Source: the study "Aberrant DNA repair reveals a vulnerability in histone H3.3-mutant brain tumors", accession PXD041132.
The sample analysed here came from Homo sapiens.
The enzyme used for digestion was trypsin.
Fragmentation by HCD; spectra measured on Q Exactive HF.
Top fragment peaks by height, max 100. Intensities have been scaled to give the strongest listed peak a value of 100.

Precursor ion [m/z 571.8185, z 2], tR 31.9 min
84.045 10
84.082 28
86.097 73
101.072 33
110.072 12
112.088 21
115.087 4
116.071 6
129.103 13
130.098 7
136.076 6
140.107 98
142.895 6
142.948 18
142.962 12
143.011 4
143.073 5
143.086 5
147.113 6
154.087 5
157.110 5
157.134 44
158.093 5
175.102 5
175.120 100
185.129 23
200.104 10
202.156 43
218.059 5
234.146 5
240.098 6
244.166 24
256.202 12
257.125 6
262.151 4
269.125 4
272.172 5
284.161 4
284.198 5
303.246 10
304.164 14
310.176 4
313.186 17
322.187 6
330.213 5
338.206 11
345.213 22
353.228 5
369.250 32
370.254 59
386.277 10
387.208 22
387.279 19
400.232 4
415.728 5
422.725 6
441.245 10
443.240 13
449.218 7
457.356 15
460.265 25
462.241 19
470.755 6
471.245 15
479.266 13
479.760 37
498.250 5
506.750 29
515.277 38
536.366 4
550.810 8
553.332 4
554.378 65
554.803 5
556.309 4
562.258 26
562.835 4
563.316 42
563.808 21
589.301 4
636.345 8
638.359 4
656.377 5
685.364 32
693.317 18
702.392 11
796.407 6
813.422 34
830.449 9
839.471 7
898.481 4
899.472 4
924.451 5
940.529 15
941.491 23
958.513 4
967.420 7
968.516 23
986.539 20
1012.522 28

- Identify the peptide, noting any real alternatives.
  IAQQLERER
Probability: 99%

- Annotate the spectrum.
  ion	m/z
imm. E-H2O	84.045
imm. L/I	86.097
imm. Q	101.072
imm. R-NH3	112.088
y1-H2O	157.110
a2	157.134
y1-NH3	158.093
y1	175.120
b2	185.129
y2	304.164
b3	313.186
y6(2+)	415.728
b4	441.245
y3-NH3	443.240
y3	460.265
y7-H2O(2+)	470.755
y7-NH3(2+)	471.245
y7(2+)	479.760
y8(2+)	515.277
y4	589.301
y5-NH3	685.364
y5	702.392
y6-NH3	813.422
y6	830.449
b7	839.471
y7-NH3	941.491
y7	958.513
b8	968.516
y8-NH3	1012.522

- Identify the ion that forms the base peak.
  The signal at m/z 175.120 is annotated y1: the last residue (R), charge 1+.

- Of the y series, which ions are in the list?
  y1, y2, y3, y4, y5, y6, y7 and y8.

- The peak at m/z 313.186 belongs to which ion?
  m/z 313.186 is assigned as b3, that is, the first 3 residues (IAQ), charge 1+.

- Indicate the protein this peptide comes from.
  Charged multivesicular body protein 6 (CHMP6, Q96FZ7), residues 37 to 45.